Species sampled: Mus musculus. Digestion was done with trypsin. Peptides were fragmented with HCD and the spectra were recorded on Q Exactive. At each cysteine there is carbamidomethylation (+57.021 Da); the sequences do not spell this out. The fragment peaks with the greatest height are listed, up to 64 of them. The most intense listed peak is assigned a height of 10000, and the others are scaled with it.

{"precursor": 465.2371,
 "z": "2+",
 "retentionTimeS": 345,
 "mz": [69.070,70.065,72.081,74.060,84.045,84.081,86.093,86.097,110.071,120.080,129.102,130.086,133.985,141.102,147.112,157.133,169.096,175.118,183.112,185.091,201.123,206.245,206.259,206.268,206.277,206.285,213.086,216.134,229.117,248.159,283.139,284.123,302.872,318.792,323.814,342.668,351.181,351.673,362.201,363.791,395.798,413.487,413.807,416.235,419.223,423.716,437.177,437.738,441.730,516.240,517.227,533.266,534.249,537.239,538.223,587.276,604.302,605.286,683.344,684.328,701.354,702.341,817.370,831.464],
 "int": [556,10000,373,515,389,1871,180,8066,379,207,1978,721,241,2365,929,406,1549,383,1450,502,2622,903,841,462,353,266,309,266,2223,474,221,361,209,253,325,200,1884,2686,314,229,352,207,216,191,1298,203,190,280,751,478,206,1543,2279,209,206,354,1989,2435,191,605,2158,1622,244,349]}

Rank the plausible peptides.
IDPANGNTK - 0.99

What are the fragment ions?
70.065,P immonium
74.060,T immonium
84.081,K-NH3 immonium
86.097,L/I immonium
129.102,y1-H2O
130.086,y1-NH3
141.102,PA-CO internal
147.112,y1
169.096,PA internal
185.091,DP-CO internal
201.123,a2
213.086,DP internal
229.117,b2
248.159,y2
283.139,PAN internal
284.123,DPA internal
342.668,y7-NH3^2+
351.181,y7^2+
362.201,y3
419.223,y4
516.240,y5-NH3
533.266,y5
587.276,y6-NH3
604.302,y6
683.344,y7-H2O
684.328,y7-NH3
701.354,y7